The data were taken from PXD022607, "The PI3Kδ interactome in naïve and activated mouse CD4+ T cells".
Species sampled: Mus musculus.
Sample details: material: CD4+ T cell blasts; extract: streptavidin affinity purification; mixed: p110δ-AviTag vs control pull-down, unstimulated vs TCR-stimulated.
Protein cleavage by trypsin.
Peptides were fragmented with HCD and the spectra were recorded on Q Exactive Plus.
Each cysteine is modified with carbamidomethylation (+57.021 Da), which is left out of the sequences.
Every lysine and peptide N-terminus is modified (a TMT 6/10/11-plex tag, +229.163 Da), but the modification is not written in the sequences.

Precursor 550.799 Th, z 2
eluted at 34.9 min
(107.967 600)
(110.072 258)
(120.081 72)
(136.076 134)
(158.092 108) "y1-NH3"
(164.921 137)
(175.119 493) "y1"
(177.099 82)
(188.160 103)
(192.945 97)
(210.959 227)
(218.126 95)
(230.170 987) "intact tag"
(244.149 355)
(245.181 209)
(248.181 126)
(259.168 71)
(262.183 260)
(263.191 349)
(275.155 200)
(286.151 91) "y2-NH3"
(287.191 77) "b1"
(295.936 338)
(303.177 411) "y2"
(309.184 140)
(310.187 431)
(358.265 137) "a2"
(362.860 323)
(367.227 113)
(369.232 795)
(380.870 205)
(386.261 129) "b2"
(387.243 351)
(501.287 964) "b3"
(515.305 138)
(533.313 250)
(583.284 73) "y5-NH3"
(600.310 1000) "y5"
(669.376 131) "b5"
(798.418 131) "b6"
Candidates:
1. GVDPAEQR: 99%
Molecular formula: C43[13C]4H78N13[15N]O16
Calculated monoisotopic mass: 1099.5825 Da
Intensity explained: 42%
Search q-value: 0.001
Observed mass: 1099.583 Da
Order not shown by the fragments: P4-A5